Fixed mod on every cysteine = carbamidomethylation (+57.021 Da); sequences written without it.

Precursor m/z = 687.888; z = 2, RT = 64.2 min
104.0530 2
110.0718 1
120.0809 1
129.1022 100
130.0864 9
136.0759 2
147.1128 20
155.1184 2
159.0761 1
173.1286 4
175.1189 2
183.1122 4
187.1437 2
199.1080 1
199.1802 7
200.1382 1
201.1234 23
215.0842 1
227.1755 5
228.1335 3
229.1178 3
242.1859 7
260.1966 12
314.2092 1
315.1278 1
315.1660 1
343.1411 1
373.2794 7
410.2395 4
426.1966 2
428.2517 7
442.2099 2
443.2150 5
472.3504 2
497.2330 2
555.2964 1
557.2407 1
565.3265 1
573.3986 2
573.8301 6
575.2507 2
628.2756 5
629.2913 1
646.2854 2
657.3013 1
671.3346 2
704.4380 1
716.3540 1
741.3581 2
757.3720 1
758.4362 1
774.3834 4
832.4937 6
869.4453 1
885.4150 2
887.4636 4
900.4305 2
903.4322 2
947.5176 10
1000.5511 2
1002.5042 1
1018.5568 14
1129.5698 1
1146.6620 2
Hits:
1. DLKADGAMTVLLK (99%)
Chemical formula: C60H107N15O19S
Theoretical neutral mass: 1373.7588 Da
Cleavages seen: 10 of 12
Neutral mass: 1373.761 Da
Fragment annotation:
104.0530 2 Imm-M
110.0718 1 unknown
120.0809 1 unknown
129.1022 100 y1-18
130.0864 9 y1-17
136.0759 2 unknown
147.1128 20 y1
155.1184 2 unknown
159.0761 1 unknown
173.1286 4 unknown
175.1189 2 unknown
183.1122 4 unknown
187.1437 2 unknown
199.1080 1 unknown
199.1802 7 LL-28 internal
200.1382 1 KA internal
201.1234 23 a2
215.0842 1 unknown
227.1755 5 LL internal
228.1335 3 unknown
229.1178 3 b2
242.1859 7 y2-18
260.1966 12 y2
314.2092 1 TVL internal
315.1278 1 ADGA internal
315.1660 1 KAD internal
343.1411 1 unknown
373.2794 7 y3
410.2395 4 b4-18
426.1966 2 unknown
428.2517 7 b4
442.2099 2 unknown
443.2150 5 b9-18(2+)
472.3504 2 y4
497.2330 2 unknown
555.2964 1 unknown
557.2407 1 unknown
565.3265 1 y11-17(2+)
573.3986 2 y5
573.8301 6 y11(2+)
575.2507 2 unknown
628.2756 5 unknown
629.2913 1 unknown
646.2854 2 unknown
657.3013 1 unknown
671.3346 2 b7
704.4380 1 y6
716.3540 1 unknown
741.3581 2 unknown
757.3720 1 unknown
758.4362 1 y7-17
774.3834 4 unknown
832.4937 6 y8
869.4453 1 unknown
885.4150 2 b9-18
887.4636 4 unknown
900.4305 2 unknown
903.4322 2 b9
947.5176 10 y9
1000.5511 2 y10-18
1002.5042 1 b10
1018.5568 14 y10
1129.5698 1 unknown
1146.6620 2 y11

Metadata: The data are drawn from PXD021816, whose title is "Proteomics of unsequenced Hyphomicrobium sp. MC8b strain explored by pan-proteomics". Taxon: Hyphomicrobium sp. MC8b. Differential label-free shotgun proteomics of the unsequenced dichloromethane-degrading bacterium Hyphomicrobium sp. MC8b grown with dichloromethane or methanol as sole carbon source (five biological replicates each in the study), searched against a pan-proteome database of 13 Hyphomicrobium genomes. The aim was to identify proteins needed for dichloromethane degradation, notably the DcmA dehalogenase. The protein sample was treated with trypsin for digestion. Instrument | Q Exactive HF.